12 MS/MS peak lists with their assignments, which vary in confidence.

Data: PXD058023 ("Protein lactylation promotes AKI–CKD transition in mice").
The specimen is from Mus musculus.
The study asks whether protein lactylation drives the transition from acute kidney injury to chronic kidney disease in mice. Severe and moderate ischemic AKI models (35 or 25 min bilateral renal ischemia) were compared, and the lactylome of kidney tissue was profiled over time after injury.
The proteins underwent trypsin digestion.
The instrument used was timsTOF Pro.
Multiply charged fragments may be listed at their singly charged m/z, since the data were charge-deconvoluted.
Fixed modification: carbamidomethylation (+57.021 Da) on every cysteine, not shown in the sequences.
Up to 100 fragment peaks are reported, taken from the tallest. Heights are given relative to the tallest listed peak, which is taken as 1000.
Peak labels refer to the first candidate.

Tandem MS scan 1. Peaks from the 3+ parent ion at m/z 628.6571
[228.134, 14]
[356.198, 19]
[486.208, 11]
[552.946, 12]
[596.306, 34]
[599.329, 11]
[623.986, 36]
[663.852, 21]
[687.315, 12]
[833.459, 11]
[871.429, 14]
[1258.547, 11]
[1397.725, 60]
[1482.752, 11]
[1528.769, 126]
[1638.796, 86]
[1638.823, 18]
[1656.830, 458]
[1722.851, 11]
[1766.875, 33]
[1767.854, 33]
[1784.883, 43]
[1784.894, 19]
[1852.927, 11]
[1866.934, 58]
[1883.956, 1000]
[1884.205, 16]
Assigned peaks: b2+ 228.134, b3+ 356.198, y13+++ 552.946, y9++ 599.329, y10++ 663.852, b6+ 687.315, y6+ 833.459, y11+ 1397.725, y12+ 1528.769, y13-H2O+ 1638.823, y13+ 1656.830, y14-H2O+ 1766.875, y14-NH3+ 1767.854, y14+ 1784.883, parent+ 1883.956
Putative peptide: VQQMAEQVHTLK[hydroxyisobutyryl]EEK (strong, 85%)
Calculated monoisotopic mass: 1882.9459 Da; Matched intensity: 85%; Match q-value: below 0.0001; From protein: Golgin subfamily A member 2 (Golga2, Q921M4); Position in protein: 411-425; Stretches of unproven order: Q7-H9, T10-K15

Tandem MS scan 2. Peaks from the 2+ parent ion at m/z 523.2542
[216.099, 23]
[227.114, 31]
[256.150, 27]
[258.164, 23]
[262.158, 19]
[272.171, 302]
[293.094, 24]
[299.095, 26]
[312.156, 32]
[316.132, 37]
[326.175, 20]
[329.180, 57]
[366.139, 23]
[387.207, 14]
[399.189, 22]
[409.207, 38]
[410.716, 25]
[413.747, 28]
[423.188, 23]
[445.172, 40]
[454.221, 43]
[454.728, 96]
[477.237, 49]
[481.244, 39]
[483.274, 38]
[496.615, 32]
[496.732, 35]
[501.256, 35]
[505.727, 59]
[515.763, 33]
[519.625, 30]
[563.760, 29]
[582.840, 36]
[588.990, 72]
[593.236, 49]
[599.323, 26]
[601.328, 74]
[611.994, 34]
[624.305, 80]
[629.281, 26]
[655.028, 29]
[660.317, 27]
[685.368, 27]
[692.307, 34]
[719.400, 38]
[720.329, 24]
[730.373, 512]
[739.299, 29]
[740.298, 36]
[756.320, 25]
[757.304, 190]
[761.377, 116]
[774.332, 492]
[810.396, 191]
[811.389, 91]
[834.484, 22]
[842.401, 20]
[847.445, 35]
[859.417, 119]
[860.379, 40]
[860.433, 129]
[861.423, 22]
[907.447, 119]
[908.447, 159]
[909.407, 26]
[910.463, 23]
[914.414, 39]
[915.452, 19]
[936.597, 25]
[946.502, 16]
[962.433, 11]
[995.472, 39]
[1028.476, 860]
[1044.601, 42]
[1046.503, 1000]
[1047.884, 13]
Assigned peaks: y2+ 272.171, b2+ 316.132, b3+ 445.172, y4+ 601.328, y5+ 730.373, b5-H2O+ 756.320, b5-NH3+ 757.304, b5+ 774.332, y6+ 859.417
Putative peptide: WEEK[hydroxyisobutyryl]DPR (moderate, 70%)

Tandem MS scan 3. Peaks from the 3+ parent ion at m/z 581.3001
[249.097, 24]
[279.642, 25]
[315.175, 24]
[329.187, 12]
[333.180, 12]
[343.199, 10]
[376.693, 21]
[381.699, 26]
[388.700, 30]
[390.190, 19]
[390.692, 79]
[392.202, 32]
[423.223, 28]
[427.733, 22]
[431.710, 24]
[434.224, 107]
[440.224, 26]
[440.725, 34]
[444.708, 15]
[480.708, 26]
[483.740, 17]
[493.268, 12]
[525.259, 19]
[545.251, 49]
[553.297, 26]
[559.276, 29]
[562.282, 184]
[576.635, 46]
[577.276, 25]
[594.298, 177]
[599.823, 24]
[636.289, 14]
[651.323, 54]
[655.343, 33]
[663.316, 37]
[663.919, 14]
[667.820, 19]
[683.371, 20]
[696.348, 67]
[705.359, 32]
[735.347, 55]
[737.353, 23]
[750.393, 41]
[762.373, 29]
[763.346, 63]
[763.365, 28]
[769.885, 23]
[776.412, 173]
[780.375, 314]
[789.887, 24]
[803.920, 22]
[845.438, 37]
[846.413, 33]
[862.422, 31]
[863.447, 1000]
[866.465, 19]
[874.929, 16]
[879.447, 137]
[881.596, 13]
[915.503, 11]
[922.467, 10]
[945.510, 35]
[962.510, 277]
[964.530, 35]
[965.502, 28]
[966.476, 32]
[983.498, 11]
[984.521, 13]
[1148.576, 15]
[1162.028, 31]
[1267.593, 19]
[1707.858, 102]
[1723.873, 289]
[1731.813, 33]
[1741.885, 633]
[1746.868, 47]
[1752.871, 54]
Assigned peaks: b2-NH3+ 249.097, y3+ 333.180, int K[hydroxyisobutyryl]Q 343.199, b6++ 390.692, y7-H2O++ 423.223, b7-NH3++ 431.710, y4+ 434.224, b7++ 440.224, b8++ 483.740, y5-NH3+ 545.251, y5+ 562.282, b5-NH3+ 577.276, b5+ 594.298, b11-H2O++ 696.348, b11++ 705.359, b6-H2O+ 762.373, b6-NH3+ 763.346, b12++ 769.885, y6+ 776.412, b6+ 780.375, b13-NH3++ 789.887, y7-H2O+ 845.438, y7-NH3+ 846.413, b7-NH3+ 862.422, y7+ 863.447, b7+ 879.447, y8+ 962.510, b8+ 966.476, y9+ 1148.576, parent+ 1741.885
Putative peptide: QHINTWVSK[hydroxyisobutyryl]QTEGK (strong, 90%)
Calculated monoisotopic mass: 1740.8795 Da; Matched intensity: 70%; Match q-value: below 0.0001; From protein: Leukocyte elastase inhibitor (Serpinb9, O08797); Position in protein: 130-143; Stretches of unproven order: Q1-T5, G13-K14

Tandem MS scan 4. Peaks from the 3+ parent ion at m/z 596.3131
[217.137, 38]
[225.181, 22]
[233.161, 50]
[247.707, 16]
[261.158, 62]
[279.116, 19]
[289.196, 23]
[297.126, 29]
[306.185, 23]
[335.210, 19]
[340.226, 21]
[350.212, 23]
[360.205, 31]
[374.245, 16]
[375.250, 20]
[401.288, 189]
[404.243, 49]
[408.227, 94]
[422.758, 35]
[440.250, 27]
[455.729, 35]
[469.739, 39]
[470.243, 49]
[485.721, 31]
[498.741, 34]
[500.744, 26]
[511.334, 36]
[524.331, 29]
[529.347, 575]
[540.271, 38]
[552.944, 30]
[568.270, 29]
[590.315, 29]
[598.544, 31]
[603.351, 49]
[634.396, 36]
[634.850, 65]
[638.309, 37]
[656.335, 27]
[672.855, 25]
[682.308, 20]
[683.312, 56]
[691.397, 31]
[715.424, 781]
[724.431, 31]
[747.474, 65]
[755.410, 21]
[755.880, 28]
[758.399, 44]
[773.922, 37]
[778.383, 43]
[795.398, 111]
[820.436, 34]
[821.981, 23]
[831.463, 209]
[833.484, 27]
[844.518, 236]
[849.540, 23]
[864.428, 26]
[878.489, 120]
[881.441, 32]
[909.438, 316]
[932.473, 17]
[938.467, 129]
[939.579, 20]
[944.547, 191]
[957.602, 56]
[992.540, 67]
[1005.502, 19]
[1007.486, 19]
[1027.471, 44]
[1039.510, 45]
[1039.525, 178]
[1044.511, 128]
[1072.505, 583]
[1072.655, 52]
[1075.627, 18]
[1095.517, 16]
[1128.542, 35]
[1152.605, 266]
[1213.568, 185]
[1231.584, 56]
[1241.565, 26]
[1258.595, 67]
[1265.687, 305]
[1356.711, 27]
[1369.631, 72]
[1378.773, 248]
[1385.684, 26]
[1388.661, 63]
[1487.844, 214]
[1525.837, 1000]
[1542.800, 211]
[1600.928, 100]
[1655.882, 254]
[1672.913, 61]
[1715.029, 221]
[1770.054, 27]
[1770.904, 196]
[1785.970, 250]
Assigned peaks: a2+ 217.137, y3+ 401.288, y4-H2O+ 511.334, y4+ 529.347, b4+ 568.270, parent-H2O+++ 590.315, b5+ 682.308, y5+ 715.424, b6+ 795.398, y6+ 878.489, a7+ 881.441, b7+ 909.438, y7+ 992.540, a8+ 1044.511, b8+ 1072.505, b9-NH3+ 1241.565, b9+ 1258.595, y10+ 1356.711, y11+ 1542.800, y12+ 1655.882
Putative peptide: MLWHNLNYWQLLR (very strong, 99%)
Calculated monoisotopic mass: 1785.9137 Da; Matched intensity: 37%; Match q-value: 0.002; From protein: Peroxisomal carnitine O-octanoyltransferase (Crot, Q9DC50); Position in protein: 128-140; Stretches of unproven order: L11-R13

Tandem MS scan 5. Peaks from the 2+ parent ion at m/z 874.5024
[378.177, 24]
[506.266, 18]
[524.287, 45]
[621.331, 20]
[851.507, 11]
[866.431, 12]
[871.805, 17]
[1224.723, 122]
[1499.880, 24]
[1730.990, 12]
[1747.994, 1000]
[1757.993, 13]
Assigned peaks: b3-H2O+ 378.177, b4-H2O+ 506.266, b4+ 524.287, b5+ 621.331, y10+ 1224.723, y12+ 1499.880, parent+ 1747.994
Putative peptide: FTFKPPINEK[hydroxyisobutyryl]LSLK (very weak, 35%)

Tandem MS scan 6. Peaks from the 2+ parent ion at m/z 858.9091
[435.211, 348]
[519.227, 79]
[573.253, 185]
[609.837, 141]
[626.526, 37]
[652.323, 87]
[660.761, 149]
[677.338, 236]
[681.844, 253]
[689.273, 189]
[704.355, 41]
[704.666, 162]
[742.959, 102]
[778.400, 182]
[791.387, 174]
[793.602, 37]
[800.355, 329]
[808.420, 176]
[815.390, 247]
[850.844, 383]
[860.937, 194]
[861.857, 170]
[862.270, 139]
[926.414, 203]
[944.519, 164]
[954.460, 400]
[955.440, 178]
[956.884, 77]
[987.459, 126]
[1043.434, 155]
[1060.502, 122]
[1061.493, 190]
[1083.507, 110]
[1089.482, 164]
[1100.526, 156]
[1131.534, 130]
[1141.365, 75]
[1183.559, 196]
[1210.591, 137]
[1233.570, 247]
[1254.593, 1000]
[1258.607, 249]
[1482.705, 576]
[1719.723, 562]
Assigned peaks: y11++ 677.338, y5+ 704.355, y6+ 791.387, b8+ 926.414, y7+ 954.460, y9+ 1183.559, y10+ 1254.593, y12+ 1482.705
Putative peptide: FSEVATQYSEDK[hydroxyisobutyryl]AR (strong, 85%)
Calculated monoisotopic mass: 1715.8002 Da; Matched intensity: 31%; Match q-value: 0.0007; From protein: Peptidyl-prolyl cis-trans isomerase NIMA-interacting 4 (Pin4, Q9CWW6); Position in protein: 64-77; Stretches of unproven order: F1-S2, T6-Q7, E10-R14

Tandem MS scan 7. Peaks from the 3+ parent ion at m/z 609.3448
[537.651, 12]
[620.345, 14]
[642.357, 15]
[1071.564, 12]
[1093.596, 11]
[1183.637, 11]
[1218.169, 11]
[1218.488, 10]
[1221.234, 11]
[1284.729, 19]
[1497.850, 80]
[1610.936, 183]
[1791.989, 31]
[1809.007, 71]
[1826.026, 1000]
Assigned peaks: y13+++ 537.651, y5+ 620.345, y11++ 642.357, y9+ 1071.564, b9+ 1093.596, y12+ 1497.850, y13+ 1610.936, parent+ 1826.026
Putative peptide: SQLK[hydroxyisobutyryl]VLSHNLCTVLK (weak, 40%)

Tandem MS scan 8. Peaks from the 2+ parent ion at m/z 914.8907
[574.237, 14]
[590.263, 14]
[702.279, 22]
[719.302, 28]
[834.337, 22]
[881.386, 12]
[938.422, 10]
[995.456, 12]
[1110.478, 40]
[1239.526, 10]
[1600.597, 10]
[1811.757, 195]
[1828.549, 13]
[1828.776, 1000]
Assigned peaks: b4+ 590.263, b5-NH3+ 702.279, b5+ 719.302, b6+ 834.337, y7+ 938.422, y8+ 995.456, y9+ 1110.478, y10+ 1239.526, parent+ 1828.776
Putative peptide: QCSK[hydroxyisobutyryl]EDGGGWWYNR (very weak, 35%)

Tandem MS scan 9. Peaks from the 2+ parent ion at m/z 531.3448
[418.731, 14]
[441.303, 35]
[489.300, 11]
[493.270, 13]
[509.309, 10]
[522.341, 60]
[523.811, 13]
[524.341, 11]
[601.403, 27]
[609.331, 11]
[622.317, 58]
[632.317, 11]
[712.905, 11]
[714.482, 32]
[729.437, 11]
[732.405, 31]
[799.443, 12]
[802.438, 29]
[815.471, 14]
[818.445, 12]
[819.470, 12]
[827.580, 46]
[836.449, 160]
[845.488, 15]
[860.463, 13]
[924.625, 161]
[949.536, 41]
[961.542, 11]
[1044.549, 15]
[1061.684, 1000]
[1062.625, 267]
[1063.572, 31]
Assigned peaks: parent-H2O++ 522.341, y4+ 601.403, y5+ 714.482, y6+ 827.580, y7+ 924.625, parent+ 1061.684
Putative peptide: HPLIK[hydroxyisobutyryl]VLR (weak, 40%)

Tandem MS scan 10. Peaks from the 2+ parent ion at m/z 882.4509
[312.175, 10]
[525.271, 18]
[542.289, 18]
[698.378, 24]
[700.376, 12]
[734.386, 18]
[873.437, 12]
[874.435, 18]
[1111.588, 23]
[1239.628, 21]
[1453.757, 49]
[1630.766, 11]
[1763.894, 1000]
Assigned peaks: y2+ 312.175, b3+ 525.271, y4+ 542.289, y6+ 698.378, parent-H2O++ 873.437, y11+ 1239.628, y12+ 1453.757, parent+ 1763.894
Putative peptide: FYK[hydroxyisobutyryl]ENLGQGVMVHR (weak, 40%)

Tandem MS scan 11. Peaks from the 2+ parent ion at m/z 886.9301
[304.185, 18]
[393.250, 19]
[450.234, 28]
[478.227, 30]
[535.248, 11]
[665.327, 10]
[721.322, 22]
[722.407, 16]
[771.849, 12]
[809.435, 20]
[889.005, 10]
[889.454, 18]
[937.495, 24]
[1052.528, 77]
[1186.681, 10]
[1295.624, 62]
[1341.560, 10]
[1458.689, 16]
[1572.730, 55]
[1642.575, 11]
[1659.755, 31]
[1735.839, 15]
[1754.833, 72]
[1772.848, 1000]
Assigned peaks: y3+ 393.250, a4+ 450.234, b4+ 478.227, b5+ 535.248, b6+ 721.322, y5+ 722.407, y6+ 809.435, y7+ 937.495, y8+ 1052.528, y10+ 1295.624, y11+ 1458.689, y12+ 1572.730, y13+ 1659.755, parent+ 1772.848
Putative peptide: ISNYGWDQSDK[hydroxyisobutyryl]FVK (strong, 90%)
Calculated monoisotopic mass: 1771.8417 Da; Matched intensity: 88%; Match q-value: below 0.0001; From protein: Calcyclin-binding protein (Cacybp, Q9CXW3); Position in protein: 76-89; Stretches of unproven order: D10-K11, F12-K14

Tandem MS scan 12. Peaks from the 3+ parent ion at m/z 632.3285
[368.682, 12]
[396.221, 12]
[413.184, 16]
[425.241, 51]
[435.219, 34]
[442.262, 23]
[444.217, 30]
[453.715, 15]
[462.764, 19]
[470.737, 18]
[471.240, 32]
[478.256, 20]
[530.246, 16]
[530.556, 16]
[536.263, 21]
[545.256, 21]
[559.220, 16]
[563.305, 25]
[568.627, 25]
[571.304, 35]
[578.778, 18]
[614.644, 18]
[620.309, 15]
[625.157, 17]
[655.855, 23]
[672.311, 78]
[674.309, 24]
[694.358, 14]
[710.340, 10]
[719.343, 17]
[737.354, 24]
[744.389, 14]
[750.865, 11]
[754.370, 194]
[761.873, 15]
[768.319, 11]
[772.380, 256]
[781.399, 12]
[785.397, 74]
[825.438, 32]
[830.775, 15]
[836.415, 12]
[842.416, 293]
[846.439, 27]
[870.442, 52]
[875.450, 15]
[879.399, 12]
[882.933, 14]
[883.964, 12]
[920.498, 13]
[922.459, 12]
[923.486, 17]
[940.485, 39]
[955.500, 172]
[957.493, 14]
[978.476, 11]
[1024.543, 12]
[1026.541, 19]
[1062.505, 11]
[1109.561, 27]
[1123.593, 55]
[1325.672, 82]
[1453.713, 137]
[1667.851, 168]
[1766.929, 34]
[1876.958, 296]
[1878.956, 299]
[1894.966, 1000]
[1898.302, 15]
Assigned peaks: int NPAL 396.221, b3-NH3+ 425.241, b7++ 435.219, b3+ 442.262, b8++ 470.737, y8++ 478.256, int K[hydroxyisobutyryl]ESN 545.256, b4+ 571.304, y5+ 672.311, a6+ 744.389, b6-H2O+ 754.370, b6+ 772.380, y6+ 785.397, y7+ 842.416, y15-NH3++ 875.450, y15++ 883.964, b8-H2O+ 922.459, b8+ 940.485, y8+ 955.500, y9+ 1026.541, y10+ 1123.593, y13+ 1453.713, y14+ 1667.851, y15+ 1766.929, parent+ 1894.966
Putative peptide: QVK[hydroxyisobutyryl]ESNPALGIDCLHK (strong, 85%)
Calculated monoisotopic mass: 1893.9618 Da; Matched intensity: 66%; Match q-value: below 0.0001; From protein: T-complex protein 1 subunit epsilon (Cct5, P80316); Position in protein: 481-496; Stretches of unproven order: S5-N6, D12-K16